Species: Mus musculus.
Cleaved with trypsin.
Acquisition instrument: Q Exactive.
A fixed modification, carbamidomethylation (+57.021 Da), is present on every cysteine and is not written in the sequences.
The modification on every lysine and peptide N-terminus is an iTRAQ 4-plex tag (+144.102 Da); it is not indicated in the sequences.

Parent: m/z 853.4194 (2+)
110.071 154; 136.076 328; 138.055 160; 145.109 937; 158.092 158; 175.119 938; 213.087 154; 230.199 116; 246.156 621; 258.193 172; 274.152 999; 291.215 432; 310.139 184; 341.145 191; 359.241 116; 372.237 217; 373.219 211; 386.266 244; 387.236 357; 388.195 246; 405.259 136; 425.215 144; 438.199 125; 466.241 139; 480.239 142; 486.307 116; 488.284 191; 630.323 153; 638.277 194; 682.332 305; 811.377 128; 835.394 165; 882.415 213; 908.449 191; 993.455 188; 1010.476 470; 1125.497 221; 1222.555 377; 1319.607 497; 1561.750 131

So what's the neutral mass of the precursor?
The calculation (m/z − 1.00728) × 2 returns 1704.824 Da.

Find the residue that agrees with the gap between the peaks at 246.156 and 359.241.
Difference 113.085, in line with leucine or isoleucine (L/I) (residue mass 113.084).

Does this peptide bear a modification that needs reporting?
Modifications to report: none.

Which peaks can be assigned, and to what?
136.08,Imm-Y
145.11,cleaved tag
158.09,y1-NH3+
175.12,y1+
213.09,int. PD
246.16,y2+
274.15,b1+
310.14,int. PPD
341.15,int. PDQ
359.24,y3+
387.24,b2+
438.20,int. PPDQ
638.28,int. PPDQAE
682.33,y5+
811.38,y6+
882.42,y7+
993.46,y8-NH3+
1010.48,y8+
1125.50,y9+
1222.56,y10+
1319.61,y11+

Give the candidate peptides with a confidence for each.
ELPPDQAEYCIAR
Estimated probability: 99%
Other contenders: none found

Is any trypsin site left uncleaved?
No missed cleavages.

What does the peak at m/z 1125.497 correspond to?
The peak at m/z 1125.497 comes from y9+, that is, the last 9 residues (DQAEYCIAR), charge 1+.